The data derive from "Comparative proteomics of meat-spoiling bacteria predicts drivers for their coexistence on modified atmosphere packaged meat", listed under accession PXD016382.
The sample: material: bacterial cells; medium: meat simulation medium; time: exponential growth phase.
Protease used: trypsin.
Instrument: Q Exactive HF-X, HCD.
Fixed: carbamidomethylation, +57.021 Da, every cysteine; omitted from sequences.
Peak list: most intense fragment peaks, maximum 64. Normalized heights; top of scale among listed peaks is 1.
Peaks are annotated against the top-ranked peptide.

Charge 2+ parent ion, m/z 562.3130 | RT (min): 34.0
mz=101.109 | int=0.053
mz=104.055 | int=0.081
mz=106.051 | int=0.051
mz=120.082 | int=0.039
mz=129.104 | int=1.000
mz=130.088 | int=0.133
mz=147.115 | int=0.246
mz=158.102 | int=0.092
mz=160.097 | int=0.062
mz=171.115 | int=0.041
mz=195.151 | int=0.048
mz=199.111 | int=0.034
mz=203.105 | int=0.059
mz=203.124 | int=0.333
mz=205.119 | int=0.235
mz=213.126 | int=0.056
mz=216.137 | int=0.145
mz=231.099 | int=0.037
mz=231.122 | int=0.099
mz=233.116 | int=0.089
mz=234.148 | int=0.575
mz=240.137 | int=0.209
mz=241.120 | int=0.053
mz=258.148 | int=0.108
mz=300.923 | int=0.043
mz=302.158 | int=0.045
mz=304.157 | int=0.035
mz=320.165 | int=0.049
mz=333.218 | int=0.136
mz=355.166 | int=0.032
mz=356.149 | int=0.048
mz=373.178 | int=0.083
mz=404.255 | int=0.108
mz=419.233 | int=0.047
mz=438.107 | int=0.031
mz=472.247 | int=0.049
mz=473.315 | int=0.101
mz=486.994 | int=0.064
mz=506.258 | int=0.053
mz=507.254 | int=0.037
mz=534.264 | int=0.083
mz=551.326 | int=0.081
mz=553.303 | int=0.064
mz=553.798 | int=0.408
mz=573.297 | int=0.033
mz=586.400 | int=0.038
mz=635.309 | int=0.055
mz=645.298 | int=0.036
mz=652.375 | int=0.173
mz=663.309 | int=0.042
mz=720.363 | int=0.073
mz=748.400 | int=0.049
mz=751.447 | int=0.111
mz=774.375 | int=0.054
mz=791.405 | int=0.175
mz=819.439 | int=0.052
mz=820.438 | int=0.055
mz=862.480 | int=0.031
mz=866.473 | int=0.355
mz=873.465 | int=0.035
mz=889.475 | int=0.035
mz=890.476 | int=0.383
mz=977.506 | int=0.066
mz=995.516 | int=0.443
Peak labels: y1 +K (147.115), y2 +S (234.148), y3 +V (333.218), y4 +A (404.255), y5 +F (551.326), y6 +T (652.375), y7 +V (751.447), y8 +D (866.473), y9 +E (995.516), b2 +KE (258.148), b3 +D (373.178), b4 +V (472.247), b5 +T (573.297), b6 +F (720.363), b7 +A (791.405), b8 +V (890.476), b9 +S (977.506), y1-H2O (129.104), y1-NH3 (130.088), y2-H2O (216.137), b2-H2O (240.137), b2-NH3 (241.120), b3-H2O (355.166), b3-NH3 (356.149), b7-NH3 (774.375), a1 (101.109), a8 (862.480), p-H2O^2 (553.303), p-NH3^2 (553.798), AV internal (171.115), TFA internal (320.165), VTFA internal (419.233), imm(F) (120.082)
Peptide: KEDVTFAVSK
How sure: confident
Mods: none; Theoretical neutral mass: 1122.5921 Da; Mass error: +17.2 ppm; Explained intensity: 72%; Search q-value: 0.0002; From protein: Metal ABC transporter substrate-binding protein (RAK27_11210, A0AAW9JX80); Position in protein: 114-123; Taxon: Carnobacterium maltaromaticum; Observed mass: 1122.611 Da